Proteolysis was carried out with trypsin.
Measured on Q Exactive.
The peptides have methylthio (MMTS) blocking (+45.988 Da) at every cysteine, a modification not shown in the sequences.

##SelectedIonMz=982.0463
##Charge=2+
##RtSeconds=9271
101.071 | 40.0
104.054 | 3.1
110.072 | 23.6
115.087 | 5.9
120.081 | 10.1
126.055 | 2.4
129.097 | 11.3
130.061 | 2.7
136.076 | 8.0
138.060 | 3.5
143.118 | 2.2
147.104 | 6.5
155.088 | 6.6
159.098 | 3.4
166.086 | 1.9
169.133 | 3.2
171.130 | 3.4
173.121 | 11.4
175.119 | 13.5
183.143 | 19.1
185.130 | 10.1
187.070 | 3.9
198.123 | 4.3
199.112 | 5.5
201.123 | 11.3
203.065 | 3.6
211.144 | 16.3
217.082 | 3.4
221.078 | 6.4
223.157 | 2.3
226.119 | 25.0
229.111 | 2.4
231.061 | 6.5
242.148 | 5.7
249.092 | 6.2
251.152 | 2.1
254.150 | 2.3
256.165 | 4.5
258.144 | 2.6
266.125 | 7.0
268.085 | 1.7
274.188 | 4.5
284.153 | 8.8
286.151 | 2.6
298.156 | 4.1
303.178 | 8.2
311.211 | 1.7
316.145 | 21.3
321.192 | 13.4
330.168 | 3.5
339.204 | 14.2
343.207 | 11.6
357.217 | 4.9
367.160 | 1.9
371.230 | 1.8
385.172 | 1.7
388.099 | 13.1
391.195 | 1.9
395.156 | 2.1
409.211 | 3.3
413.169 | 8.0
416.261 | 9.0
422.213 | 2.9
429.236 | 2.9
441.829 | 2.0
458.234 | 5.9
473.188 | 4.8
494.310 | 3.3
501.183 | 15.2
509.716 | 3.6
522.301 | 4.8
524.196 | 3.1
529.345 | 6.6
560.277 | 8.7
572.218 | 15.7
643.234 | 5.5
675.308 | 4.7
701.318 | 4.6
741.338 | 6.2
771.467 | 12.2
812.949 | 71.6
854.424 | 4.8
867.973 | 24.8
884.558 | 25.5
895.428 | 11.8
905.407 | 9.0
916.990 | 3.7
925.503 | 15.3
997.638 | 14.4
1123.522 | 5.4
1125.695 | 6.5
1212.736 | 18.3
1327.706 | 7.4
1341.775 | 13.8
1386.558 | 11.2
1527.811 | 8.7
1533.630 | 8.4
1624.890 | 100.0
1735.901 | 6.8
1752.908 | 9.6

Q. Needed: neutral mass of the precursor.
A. By the relation M = (m/z − 1.00728) × 2, M is 1962.078 Da.

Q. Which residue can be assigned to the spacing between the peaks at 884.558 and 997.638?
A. Gap: 113.080 | Match: leucine or isoleucine (L/I) | Residue mass: 113.084

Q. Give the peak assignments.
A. 175.119 = y1 +R | 303.178 = y2 +Q | 416.261 = y3 +I | 529.345 = y4 +L | 771.467 = y6 +EL | 884.558 = y7 +L | 997.638 = y8 +I | 1125.695 = y9 +Q | 1212.736 = y10 +S | 1341.775 = y11 +E | 1624.890 = y14 +PGE | 812.949 = y14 2+ | 925.503 = y16 2+ +PQ | 211.144 = b2 +LP | 339.204 = b3 +Q | 286.151 = y2-NH3 | 867.973 = y15-H2O 2+ | 916.990 = y16-NH3 2+ | 321.192 = b3-H2O | 311.211 = a3 | 187.070 = int. GE | 198.123 = int. PQ-CO | 217.082 = int. ES | 226.119 = int. PQ | 242.148 = int. QI | 413.169 = int. PGEE | 101.071 = imm. Q

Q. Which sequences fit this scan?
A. LPQPGEESQILELLIQR
Reliability: almost certain